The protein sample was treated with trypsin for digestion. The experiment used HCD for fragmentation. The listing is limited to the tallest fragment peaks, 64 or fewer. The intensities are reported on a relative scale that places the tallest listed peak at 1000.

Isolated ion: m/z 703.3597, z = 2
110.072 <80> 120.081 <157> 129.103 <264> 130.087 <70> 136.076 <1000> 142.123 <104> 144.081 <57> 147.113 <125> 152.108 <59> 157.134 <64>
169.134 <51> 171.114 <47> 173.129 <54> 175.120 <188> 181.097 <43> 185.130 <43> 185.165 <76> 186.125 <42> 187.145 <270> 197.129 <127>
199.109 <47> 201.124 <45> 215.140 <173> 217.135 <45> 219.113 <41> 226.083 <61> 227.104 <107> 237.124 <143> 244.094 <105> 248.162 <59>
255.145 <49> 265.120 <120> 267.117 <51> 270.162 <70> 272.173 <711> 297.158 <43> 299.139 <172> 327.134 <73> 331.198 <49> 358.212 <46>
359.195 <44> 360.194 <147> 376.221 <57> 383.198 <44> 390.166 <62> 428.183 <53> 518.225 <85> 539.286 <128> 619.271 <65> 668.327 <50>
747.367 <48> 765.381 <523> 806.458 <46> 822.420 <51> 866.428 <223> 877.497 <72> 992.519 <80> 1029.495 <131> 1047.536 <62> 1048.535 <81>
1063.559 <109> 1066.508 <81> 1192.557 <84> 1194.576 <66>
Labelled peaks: 120.08 immonium F | 175.12 y1 | 226.08 b2-18 | 244.09 b2 | 806.46 y7 | 877.50 y8 | 992.52 y9 | 1063.56 y10
Interpretation: ENVADAQATFLAR
Certainty: 0.90
Chemical formula: C60H96N18O21
Monoisotopic mass: 1404.6997 Da
Mass error: +3.6 ppm
Share of listed intensity explained: 11%
Measured neutral mass: 1404.705 Da
Likely interfering peptide: LTYYTPEYQTK (2+), giving 147.11 y1 | 215.14 b2 | 248.16 y2 | 376.22 y3 | 539.29 y4 | 668.33 y5 | 765.38 y6 | 866.43 y7 | 1029.50 y8 | 1192.56 y9